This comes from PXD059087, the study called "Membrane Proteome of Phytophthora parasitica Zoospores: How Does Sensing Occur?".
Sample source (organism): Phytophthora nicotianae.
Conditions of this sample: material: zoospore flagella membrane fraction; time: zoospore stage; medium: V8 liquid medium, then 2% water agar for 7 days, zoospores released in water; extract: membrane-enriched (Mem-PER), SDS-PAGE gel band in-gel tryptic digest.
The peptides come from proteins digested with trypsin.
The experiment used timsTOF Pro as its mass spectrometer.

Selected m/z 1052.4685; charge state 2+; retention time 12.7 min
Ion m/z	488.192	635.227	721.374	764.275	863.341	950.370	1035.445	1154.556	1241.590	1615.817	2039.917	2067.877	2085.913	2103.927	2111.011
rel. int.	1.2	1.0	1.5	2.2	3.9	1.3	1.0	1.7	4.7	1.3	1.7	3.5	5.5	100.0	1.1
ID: AC[+57.0215]NAAM[+15.9949]EVSTGSTSSGSTEIK
Estimated probability: 90%
Alternatives: none
Modifications: carbamidomethylation on C2 and oxidation on M6 | Molecular formula: C81H138N24O37S2 | Backbone bonds with an ion: 6 of 20 | Neutral mass: 2102.922 Da
Peak labels:
488.192 → b5
635.227 → b6
721.374 → y7
764.275 → b7
863.341 → b8
950.370 → b9
1154.556 → y12
1241.590 → y13
2103.927 → prec